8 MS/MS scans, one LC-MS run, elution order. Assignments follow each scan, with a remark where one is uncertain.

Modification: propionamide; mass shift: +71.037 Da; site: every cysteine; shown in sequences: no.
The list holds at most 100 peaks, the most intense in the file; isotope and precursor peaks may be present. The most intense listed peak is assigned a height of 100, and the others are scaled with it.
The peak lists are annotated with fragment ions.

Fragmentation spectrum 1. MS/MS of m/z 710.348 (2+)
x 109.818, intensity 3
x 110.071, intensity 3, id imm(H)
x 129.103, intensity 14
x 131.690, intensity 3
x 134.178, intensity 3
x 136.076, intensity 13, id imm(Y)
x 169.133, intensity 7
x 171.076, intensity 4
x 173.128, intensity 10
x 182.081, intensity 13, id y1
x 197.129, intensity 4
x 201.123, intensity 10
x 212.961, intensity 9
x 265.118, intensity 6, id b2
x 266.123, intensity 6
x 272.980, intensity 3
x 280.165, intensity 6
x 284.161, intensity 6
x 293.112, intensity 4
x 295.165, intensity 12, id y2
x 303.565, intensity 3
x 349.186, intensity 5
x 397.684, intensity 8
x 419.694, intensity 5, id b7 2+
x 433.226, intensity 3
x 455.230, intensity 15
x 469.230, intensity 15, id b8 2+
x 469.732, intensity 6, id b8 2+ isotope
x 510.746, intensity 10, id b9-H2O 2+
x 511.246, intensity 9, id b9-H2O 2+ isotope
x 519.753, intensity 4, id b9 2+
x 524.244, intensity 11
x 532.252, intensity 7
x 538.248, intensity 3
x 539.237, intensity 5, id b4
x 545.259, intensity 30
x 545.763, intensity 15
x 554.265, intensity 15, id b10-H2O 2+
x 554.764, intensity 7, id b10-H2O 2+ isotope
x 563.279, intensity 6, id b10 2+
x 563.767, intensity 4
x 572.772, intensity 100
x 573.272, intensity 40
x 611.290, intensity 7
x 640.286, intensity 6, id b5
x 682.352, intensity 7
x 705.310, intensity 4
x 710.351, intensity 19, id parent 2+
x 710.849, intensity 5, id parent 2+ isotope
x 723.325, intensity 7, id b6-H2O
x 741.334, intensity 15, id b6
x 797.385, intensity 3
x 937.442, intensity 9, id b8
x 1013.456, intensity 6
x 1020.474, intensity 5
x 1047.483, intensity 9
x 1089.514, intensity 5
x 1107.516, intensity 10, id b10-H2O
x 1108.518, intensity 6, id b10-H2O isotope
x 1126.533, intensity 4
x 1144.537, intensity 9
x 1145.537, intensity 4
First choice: TYHHTTPVTSLY
Reliability: confident, 99%
Calculated mass: 1418.6830 Da
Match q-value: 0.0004
Cleavage: one end was not made by the enzyme
Order not shown by the fragments: T1-Y2

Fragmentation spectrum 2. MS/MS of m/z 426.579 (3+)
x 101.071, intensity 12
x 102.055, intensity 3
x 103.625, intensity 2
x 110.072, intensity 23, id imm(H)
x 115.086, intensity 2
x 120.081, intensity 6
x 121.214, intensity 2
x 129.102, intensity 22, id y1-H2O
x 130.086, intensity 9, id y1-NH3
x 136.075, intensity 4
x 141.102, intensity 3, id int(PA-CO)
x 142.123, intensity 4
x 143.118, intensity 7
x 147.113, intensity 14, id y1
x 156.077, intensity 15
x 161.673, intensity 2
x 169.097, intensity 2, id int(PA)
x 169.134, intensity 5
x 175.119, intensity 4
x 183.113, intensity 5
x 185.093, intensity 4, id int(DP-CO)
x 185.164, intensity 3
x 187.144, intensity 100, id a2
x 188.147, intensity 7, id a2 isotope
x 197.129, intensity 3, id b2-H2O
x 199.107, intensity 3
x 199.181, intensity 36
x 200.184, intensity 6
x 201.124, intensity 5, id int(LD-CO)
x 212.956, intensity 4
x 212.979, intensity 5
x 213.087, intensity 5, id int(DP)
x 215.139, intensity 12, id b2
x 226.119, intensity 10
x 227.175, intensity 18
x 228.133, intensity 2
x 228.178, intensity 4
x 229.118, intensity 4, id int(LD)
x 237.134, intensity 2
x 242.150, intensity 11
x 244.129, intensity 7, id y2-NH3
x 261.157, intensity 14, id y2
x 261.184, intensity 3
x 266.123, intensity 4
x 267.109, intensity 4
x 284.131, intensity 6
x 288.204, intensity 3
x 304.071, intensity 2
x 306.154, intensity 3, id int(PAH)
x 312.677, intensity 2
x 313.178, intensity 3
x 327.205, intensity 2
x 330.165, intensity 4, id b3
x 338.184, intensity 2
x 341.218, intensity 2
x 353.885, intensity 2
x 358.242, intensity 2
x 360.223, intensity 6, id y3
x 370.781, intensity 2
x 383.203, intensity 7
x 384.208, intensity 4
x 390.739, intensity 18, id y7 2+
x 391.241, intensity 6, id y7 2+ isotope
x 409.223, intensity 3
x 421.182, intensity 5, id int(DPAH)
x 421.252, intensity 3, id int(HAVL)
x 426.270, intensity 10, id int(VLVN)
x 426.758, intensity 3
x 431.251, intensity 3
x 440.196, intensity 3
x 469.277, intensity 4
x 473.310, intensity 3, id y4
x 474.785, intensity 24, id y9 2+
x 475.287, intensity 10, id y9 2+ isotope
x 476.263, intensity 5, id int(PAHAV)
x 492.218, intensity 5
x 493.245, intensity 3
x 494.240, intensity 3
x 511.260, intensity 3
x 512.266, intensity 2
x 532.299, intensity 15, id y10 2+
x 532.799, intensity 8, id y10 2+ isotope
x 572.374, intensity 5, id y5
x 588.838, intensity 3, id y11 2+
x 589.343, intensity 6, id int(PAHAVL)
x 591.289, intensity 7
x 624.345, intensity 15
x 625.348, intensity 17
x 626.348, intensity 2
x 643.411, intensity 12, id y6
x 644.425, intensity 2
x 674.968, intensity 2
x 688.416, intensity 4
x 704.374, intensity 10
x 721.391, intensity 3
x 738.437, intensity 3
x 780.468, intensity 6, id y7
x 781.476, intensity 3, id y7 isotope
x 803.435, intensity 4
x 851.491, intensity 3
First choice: TLDPAHAVLVNK
Reliability: confident, 99%
Calculated mass: 1276.7139 Da
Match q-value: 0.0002
Cleavage: one end was not made by the enzyme
Order not shown by the fragments: P4-A5

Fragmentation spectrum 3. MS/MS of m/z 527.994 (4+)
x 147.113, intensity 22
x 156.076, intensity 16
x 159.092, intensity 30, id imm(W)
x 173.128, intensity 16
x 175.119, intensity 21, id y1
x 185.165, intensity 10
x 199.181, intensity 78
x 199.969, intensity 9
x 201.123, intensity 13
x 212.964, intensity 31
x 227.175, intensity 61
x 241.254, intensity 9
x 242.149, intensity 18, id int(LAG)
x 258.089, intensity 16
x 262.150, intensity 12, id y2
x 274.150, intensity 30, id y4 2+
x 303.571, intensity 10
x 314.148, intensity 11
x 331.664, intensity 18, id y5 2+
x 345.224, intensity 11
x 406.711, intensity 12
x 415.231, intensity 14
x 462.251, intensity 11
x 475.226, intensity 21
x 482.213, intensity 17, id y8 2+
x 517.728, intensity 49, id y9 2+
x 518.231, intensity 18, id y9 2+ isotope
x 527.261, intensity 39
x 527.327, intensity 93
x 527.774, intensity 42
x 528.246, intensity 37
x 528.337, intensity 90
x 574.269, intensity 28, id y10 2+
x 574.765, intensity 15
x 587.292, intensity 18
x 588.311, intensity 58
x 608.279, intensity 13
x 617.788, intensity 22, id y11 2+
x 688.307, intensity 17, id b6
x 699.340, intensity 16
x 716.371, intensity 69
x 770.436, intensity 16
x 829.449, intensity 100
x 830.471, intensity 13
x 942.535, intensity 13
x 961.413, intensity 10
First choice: KDELSDWSLAGEDDRESR selected as M+1
Reliability: confident, 99%
Calculated mass: 2106.9454 Da
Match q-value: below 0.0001
Order not shown by the fragments: K1-D6, G11-D13, R15-E16

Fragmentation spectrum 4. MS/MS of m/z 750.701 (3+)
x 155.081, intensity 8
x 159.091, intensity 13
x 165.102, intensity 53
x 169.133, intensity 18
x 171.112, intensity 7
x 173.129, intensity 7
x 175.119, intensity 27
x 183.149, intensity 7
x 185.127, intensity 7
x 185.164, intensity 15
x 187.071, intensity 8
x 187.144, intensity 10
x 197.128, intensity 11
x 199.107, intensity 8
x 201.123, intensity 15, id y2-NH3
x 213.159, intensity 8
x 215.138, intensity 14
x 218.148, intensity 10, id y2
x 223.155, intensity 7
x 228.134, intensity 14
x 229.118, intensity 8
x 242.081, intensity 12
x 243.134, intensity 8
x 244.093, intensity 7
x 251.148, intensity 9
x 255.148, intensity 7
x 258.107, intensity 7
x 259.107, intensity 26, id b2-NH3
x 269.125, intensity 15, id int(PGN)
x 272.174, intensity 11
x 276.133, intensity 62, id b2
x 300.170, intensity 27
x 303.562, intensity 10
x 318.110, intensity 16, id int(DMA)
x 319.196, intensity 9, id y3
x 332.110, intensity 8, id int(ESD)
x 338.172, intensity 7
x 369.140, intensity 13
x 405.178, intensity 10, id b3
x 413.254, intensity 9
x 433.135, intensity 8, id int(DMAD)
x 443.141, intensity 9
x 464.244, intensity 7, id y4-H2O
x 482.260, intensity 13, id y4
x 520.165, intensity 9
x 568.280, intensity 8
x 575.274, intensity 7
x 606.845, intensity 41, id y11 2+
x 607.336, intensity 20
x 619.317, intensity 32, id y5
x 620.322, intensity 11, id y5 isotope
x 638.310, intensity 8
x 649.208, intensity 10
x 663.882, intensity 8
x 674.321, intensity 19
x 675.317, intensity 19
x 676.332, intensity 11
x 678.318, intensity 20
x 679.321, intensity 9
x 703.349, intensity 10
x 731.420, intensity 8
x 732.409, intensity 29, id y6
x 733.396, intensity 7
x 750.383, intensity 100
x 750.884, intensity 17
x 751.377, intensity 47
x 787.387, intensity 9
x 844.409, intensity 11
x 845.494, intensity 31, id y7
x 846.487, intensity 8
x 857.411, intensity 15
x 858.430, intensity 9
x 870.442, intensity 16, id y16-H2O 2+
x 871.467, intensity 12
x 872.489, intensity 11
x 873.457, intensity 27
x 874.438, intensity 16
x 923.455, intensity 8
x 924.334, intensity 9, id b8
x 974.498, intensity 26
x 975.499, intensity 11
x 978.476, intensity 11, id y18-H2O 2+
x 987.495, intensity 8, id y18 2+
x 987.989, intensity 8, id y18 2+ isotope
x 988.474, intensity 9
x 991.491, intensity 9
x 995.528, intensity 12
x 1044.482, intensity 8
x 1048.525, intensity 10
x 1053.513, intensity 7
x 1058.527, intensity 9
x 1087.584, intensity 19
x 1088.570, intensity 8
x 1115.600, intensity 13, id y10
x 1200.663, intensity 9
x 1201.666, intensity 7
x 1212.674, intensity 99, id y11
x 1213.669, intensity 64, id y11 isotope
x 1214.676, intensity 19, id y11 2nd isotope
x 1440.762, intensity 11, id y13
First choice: FQESDMADLPGNVLLHYTAK selected as M+1
Reliability: confident, 99%
Calculated mass: 2248.0834 Da
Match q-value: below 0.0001
Order not shown by the fragments: F1-Q2, S4-A7, G11-V13, A19-K20

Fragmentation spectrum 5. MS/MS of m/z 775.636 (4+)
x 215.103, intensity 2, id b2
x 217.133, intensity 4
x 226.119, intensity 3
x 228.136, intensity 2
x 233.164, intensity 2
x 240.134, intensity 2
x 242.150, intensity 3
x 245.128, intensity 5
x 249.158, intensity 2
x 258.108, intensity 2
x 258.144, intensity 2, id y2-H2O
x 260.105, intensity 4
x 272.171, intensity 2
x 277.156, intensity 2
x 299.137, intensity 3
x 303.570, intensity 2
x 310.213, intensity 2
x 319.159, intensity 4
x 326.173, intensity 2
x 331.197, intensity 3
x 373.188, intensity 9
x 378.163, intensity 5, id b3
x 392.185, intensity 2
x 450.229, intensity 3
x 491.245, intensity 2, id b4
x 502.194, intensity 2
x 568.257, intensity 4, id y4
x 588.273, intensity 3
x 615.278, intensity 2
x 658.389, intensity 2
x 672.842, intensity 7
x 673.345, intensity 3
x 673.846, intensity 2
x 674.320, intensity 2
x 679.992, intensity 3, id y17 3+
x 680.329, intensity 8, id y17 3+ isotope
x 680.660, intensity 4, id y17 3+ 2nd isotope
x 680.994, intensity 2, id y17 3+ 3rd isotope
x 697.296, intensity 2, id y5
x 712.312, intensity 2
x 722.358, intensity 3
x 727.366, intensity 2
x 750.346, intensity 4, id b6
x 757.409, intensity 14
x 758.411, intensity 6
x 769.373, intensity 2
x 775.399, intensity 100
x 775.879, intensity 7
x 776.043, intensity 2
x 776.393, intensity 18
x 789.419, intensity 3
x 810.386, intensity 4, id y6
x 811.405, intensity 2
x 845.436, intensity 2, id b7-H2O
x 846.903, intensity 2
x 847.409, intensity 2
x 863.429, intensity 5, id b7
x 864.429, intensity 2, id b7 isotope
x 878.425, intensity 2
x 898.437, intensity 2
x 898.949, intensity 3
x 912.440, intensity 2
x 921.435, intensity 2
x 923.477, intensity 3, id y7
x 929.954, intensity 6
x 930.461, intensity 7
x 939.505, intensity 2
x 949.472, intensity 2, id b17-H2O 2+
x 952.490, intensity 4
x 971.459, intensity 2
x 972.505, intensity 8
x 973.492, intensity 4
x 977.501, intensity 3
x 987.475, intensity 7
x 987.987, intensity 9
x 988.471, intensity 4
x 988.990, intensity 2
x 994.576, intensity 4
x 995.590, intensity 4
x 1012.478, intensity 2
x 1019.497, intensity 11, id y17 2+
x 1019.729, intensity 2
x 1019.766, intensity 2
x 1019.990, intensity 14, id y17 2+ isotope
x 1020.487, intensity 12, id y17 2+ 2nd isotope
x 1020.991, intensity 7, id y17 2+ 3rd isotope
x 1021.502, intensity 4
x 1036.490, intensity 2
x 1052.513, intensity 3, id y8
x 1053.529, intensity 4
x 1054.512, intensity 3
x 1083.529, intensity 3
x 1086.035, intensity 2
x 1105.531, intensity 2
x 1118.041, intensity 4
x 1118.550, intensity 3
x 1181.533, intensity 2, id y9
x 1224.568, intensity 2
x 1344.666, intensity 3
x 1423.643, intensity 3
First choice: VDYIMQLPVPM(ox)DAALNKEELLEYEEK selected as M+3
Reliability: likely, 75%
Also possible: VDYIMQLPVPM(ox)DAALN(deam)KEELLEYEEK selected as M+2 (unlikely, 10%); another sequence or form (unlikely, 15%)

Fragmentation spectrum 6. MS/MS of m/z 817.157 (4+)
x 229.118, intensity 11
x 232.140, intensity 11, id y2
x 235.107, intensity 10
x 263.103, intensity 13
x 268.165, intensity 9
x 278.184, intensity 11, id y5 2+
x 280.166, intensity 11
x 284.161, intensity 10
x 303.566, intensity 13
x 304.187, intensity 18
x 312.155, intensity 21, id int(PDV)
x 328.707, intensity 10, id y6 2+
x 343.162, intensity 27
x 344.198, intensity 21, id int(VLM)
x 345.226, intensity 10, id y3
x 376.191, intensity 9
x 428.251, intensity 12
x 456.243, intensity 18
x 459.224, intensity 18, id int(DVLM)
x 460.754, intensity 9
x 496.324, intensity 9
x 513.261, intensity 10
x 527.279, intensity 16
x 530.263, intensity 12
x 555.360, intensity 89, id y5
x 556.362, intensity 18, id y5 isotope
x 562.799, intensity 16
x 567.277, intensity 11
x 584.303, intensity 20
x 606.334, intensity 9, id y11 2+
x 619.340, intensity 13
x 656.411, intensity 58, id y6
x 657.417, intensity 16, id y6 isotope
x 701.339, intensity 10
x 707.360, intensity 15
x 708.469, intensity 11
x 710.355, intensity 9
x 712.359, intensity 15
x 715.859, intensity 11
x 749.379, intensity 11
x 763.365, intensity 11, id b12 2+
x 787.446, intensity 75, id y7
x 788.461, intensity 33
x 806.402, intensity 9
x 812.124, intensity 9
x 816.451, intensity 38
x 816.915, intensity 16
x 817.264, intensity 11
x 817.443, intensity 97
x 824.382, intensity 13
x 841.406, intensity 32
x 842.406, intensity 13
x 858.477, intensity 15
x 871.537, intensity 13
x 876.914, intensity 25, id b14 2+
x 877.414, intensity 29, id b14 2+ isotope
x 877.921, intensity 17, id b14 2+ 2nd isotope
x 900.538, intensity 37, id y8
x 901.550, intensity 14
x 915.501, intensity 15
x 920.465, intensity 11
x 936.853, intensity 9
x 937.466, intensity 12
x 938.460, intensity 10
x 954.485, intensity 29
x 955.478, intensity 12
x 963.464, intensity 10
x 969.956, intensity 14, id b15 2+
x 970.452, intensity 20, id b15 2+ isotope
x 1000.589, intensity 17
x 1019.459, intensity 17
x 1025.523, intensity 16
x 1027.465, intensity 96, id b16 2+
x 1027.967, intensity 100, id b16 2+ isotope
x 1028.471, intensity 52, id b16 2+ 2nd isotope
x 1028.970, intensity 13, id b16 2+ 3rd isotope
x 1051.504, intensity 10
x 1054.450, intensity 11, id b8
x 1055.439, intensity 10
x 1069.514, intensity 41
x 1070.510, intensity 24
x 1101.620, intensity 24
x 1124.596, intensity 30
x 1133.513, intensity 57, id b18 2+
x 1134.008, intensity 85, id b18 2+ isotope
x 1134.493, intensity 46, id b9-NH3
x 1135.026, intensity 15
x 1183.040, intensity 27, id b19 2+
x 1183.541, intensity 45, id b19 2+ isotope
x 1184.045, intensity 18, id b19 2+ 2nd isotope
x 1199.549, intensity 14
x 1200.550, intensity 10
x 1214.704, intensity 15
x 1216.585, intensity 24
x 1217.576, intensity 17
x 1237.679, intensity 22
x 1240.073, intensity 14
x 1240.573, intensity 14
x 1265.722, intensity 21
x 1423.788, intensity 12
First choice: GWEWSDHRPLNFLNWDPDVLMTPIIGR selected as M+1
Reliability: confident, 99%
Calculated mass: 3263.5975 Da
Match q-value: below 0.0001
Order not shown by the fragments: G1-R8, P9-F12, L13-N14, P17-D18, P23-I24, G26-R27

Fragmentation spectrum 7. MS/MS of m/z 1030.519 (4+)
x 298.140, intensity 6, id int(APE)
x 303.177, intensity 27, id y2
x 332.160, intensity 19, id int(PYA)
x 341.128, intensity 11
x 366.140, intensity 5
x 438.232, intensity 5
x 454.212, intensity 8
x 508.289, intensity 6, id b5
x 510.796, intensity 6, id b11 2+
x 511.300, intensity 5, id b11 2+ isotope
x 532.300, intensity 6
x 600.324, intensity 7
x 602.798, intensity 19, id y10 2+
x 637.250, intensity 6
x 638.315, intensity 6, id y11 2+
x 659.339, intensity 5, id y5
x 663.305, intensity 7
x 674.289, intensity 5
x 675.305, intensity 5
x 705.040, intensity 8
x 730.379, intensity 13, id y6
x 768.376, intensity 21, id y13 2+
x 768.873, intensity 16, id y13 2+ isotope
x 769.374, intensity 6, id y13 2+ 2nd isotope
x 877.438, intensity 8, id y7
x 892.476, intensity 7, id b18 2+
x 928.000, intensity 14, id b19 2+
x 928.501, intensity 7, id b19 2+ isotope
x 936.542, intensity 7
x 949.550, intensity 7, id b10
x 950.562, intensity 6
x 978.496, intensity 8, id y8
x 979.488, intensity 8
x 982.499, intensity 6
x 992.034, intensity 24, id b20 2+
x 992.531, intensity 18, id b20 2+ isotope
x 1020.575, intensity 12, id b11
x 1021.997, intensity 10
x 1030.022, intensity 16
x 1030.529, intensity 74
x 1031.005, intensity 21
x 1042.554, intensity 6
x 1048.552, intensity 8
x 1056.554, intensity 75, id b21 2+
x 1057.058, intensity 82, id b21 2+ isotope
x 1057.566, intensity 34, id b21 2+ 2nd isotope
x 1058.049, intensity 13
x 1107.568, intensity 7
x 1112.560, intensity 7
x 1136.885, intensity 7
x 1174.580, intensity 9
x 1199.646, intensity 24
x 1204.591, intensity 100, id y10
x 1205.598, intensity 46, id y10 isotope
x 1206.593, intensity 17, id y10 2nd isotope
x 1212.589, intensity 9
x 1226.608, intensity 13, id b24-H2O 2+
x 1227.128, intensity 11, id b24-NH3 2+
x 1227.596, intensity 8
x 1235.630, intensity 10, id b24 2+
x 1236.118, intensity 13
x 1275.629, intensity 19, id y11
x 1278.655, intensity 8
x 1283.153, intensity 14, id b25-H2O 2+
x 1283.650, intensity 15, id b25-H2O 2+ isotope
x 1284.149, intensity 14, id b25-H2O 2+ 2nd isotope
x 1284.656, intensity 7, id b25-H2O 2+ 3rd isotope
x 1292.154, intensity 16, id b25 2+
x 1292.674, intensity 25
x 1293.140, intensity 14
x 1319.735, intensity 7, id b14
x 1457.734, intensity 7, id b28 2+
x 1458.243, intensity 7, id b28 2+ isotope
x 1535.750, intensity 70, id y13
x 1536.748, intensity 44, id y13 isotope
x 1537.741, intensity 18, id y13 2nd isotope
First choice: HSGLLSALGLALADVVHEAQEPCSLPYAPETFAQLDQR selected as M+1
Reliability: probable, 90%
Calculated mass: 4117.0579 Da
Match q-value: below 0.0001
Order not shown by the fragments: H1-L5, S6-L10, L12-D14, V15-E18, P22-S24, P26-Y27, P29-E30, Q34-D36, Q37-R38

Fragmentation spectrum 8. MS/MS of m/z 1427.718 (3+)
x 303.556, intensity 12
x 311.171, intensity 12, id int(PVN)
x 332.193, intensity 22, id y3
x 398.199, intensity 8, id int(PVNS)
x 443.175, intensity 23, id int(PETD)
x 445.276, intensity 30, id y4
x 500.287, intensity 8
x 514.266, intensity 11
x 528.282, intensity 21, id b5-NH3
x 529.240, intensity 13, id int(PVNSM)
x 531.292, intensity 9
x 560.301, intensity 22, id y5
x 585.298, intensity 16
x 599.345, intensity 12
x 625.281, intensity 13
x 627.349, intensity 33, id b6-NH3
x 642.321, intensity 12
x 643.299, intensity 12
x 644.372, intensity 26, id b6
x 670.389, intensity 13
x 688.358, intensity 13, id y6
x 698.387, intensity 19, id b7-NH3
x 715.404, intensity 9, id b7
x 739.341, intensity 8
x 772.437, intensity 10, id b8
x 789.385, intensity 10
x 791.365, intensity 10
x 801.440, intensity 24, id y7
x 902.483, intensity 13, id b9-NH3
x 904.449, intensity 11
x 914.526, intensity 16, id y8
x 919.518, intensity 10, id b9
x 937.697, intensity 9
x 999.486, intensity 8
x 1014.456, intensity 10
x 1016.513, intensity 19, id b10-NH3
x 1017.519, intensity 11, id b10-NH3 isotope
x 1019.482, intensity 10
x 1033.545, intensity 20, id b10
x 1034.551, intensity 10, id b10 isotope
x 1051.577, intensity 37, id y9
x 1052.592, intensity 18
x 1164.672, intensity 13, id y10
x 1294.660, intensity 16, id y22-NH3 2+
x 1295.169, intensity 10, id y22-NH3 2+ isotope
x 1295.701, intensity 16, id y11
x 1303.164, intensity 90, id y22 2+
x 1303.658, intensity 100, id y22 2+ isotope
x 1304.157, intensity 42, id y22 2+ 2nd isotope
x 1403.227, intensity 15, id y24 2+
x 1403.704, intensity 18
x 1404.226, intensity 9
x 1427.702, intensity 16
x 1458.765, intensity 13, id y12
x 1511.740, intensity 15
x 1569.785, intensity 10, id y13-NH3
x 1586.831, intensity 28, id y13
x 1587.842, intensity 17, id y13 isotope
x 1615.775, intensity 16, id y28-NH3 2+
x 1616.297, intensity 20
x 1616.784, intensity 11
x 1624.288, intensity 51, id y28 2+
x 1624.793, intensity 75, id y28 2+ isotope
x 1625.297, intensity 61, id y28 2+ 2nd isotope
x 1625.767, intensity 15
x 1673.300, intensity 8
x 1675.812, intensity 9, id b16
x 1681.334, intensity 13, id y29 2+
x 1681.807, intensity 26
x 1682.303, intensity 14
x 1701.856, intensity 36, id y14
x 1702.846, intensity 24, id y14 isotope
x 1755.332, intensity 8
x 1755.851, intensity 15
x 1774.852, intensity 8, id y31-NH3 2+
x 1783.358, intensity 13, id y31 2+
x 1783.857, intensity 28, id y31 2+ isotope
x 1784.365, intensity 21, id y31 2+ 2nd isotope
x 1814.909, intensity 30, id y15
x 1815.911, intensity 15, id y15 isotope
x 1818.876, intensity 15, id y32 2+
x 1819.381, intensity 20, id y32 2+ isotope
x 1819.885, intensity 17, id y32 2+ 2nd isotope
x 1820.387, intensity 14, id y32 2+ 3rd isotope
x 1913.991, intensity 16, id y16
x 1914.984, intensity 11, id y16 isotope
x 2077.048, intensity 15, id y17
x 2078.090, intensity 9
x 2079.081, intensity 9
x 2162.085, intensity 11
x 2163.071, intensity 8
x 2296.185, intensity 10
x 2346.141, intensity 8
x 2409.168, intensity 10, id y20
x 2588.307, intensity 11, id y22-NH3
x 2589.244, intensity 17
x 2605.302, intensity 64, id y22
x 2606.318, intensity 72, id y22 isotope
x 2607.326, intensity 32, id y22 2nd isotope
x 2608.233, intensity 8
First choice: FLLGNVAGFNPETDSIPVNSMYVIDQYMLHLLQDLANK selected as M+1
Reliability: confident, 99%
Calculated mass: 4279.1334 Da
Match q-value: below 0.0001
Order not shown by the fragments: F1-V6, P11-D14, S15-I16, P17-V18, N19-M21, A36-K38

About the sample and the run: Taxonomy: Bos taurus. Conditions of this sample: strain: German Holstein; material: kidney cortex and medulla; medium: total mixed ration, 15% crude protein. Protein cleavage by trypsin. Spectra were acquired on Q Exactive HF.